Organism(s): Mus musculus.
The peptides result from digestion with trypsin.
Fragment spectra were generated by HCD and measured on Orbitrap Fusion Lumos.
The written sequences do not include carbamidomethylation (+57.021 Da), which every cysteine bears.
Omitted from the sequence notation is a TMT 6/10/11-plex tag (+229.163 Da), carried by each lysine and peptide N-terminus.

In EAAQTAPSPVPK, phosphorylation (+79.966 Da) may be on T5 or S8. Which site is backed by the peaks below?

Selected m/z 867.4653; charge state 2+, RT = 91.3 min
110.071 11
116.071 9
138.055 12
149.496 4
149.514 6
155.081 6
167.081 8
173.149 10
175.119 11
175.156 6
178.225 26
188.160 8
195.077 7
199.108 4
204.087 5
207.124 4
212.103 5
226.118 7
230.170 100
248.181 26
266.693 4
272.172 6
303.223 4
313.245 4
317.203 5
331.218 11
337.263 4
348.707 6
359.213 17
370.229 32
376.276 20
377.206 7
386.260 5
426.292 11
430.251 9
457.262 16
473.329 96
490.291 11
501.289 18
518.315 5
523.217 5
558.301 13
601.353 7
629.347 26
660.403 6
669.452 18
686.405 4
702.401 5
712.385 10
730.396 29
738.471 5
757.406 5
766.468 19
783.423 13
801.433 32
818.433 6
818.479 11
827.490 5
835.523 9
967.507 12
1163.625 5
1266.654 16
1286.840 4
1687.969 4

The site is S8, and the peptide is written EAAQTAPS[+79.9663]PVPK. It is S8, and not T5, that fits b5 at 730.396 and b6 at 801.433.

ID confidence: 99%
Identified fragments:
mz,ion
230.170,intact tag
331.218,a1
359.213,b1
376.276,y1
430.251,b2
473.329,y2
501.289,b3
601.353,a4
629.347,b4
669.452,y4
702.401,a5
712.385,b5-H2O
730.396,b5
738.471,y5-H3PO4
783.423,b6-H2O
801.433,b6
818.433,y5-H2O
818.479,p-H3PO4²⁺
835.523,y6-H3PO4
967.507,b8-H3PO4
1163.625,b10-H3PO4